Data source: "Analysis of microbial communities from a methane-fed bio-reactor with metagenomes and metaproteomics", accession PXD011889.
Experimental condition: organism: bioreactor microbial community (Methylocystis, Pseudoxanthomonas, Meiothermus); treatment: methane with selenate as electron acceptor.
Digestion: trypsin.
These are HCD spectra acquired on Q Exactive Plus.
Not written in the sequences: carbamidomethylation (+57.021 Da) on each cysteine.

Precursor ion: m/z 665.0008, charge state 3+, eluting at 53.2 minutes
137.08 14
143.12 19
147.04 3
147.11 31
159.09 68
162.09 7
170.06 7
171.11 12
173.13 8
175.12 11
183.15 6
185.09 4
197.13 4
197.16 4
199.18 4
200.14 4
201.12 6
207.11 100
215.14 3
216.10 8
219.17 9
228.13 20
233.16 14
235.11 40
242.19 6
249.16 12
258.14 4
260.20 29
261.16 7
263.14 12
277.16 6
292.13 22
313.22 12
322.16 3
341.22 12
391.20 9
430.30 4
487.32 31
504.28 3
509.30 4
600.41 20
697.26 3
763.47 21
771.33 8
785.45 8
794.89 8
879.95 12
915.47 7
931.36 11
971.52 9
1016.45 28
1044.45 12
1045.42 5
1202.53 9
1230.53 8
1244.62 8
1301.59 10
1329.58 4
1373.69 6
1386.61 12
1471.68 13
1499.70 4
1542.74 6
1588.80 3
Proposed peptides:
* YAGLSQECLWYIGGIIK with a sodium ion in place of a proton (+21.982 Da) (unlocalised), probability 90%
Labelled peaks:
ion	m/z
GL-CO internal	143.12
y1	147.11
immonium W	159.09
GL internal	171.11
LS-CO internal	173.13
LS internal	201.12
a2	207.11
SQ internal	216.10
IGG internal	228.13
b2	235.11
y2-H2O	242.19
YI-CO internal	249.16
GLS internal	258.14
y2	260.20
YI internal	277.16
b3	292.13
IGGI internal	341.22
YIGG internal	391.20
y4	430.30
y5	487.32
y6	600.41
y7	763.47
b7	771.33
y13^2	794.89
y15^2	879.95
y16^2	915.47
b8	931.36
a9	1016.45
b9	1044.45
a10	1202.53
b10	1230.53
y11	1373.69